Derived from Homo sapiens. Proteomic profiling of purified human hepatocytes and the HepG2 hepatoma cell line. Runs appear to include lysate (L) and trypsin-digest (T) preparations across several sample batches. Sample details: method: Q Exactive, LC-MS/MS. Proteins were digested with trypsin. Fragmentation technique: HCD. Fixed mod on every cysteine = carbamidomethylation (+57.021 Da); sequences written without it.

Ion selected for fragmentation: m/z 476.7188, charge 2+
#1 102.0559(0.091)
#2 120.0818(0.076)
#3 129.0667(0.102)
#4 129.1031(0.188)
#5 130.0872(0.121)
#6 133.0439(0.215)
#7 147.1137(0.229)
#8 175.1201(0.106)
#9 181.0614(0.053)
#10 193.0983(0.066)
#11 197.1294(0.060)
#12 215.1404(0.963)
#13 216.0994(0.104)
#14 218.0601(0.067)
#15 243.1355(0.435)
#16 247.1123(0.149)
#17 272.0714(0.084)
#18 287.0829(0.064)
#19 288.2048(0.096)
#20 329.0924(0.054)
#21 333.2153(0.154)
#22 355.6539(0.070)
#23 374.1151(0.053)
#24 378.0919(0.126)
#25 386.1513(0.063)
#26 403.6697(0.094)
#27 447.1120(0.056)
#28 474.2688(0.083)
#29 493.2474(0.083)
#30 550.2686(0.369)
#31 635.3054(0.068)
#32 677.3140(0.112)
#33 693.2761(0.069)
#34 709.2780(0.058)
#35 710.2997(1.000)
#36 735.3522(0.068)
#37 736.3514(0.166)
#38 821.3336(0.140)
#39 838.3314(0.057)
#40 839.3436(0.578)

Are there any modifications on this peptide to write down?
Yes, specifically deamidation on Q2.

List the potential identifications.
IQ[Deamidated]CGCSVK
Chance of being right: 99%

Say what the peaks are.
y(1)-H2O at 129.1031, y(1)-NH3 at 130.0872, Imm-C(cam) at 133.0439, y(1) at 147.1137, a(2) at 215.1404, int CG at 218.0601, b(2) at 243.1355, y(3) at 333.2153, y(6)++ at 355.6539, int CGC at 378.0919, y(4) at 493.2474, y(5) at 550.2686, y(6)-NH3 at 693.2761, y(6) at 710.2997, y(7)-H2O at 821.3336, y(7) at 839.3436

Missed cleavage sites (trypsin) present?
No site was missed.

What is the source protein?
Glycine dehydrogenase (decarboxylating), mitochondrial (GLDC, P23378), residues 440 to 447.